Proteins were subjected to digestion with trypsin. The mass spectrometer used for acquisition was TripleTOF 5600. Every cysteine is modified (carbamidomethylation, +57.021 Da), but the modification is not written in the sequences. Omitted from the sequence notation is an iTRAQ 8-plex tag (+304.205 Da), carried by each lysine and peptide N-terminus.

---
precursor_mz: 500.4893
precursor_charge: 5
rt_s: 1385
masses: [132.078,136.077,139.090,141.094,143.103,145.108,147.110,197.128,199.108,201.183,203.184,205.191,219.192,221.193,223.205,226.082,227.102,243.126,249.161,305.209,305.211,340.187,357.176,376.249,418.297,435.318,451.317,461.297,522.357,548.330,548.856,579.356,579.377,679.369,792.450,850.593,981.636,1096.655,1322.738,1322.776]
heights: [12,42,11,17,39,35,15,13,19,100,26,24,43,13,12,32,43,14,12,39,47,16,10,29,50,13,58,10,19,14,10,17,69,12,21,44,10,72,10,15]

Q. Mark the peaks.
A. y1+ 451.317; y2+ 522.357; y3+ 579.377; b1+ 418.297; b2+ 850.593; b3+ 981.636; b4+ 1096.655; b6+ 1322.776; internal PEL 340.187; internal LEN 357.176; internal KMD 679.369; intact tag 305.211

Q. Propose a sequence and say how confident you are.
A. {"LKMDPELENQIGAK": "99%"}

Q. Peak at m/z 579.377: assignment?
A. mz=579.377; ion=y3+; description=the last 3 residues (GAK), charge 1+